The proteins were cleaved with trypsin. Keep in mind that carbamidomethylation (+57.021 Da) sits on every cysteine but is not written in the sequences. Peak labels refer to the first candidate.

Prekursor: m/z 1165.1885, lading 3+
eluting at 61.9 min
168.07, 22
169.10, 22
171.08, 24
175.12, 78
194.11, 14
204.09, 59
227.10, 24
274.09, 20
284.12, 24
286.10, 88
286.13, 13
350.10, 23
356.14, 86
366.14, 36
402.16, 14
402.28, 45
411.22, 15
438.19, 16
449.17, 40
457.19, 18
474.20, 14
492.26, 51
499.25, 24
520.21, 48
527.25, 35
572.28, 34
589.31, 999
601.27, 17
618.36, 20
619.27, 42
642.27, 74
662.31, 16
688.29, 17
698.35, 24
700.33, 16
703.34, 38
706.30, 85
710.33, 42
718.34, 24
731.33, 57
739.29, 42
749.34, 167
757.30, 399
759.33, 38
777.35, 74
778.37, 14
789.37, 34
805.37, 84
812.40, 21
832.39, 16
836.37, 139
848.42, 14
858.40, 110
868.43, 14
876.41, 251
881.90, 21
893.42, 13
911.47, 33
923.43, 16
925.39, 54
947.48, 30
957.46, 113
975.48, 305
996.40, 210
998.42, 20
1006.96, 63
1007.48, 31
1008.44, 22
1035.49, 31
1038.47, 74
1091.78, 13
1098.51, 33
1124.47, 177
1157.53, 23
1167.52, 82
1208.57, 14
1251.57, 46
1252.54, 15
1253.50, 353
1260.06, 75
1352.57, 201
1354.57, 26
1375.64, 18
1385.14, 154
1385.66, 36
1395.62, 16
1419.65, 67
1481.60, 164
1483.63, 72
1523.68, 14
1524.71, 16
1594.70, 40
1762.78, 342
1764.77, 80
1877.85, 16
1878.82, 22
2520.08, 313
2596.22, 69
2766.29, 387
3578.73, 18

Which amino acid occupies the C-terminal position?
R = arginine.

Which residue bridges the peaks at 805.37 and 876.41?
The match is alanine (A): gap 71.04, residue mass 71.04.

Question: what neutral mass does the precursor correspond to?
Computed: 3492.544 Da. Method: (m/z − 1.00728) × 3.

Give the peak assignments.
y1 at 175.12 | y4 at 492.26 | y5 at 589.31 | y6 at 749.34 | y7 at 836.37 | y8 at 996.40 | y9 at 1124.47 | y10 at 1253.50 | y11 at 1352.57 | y12 at 1481.60 | y13 at 1594.70 | y15 at 1762.78 | y15 2+ at 881.90 | b7 at 706.30 | b8 at 805.37 | b9 at 876.41 | b10 at 975.48 | y5-NH3 at 572.28 | b2-H2O at 169.10 | b7-H2O at 688.29 | b9-H2O at 858.40 | b10-CH4SO at 911.47 | b10-H2O at 957.46 | a10 at 947.48 | int PE at 227.10 | int DPA at 284.12 | int SM[+15.9949]D at 350.10 | int PEE at 356.14 | int TGQD at 402.16 | int PALE at 411.22 | int SM[+15.9949]DV at 449.17 | int PEET at 457.19 | int PEETGQ at 642.27

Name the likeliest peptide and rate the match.
VSGISM[+15.9949]DVAVPEETGQDPALEVEQCSCPPGYR
P(correct): 99%

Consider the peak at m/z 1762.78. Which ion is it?
Assignment for m/z 1762.78: y15, i.e. the last 15 residues (PALEVEQCSCPPGYR), charge 1+.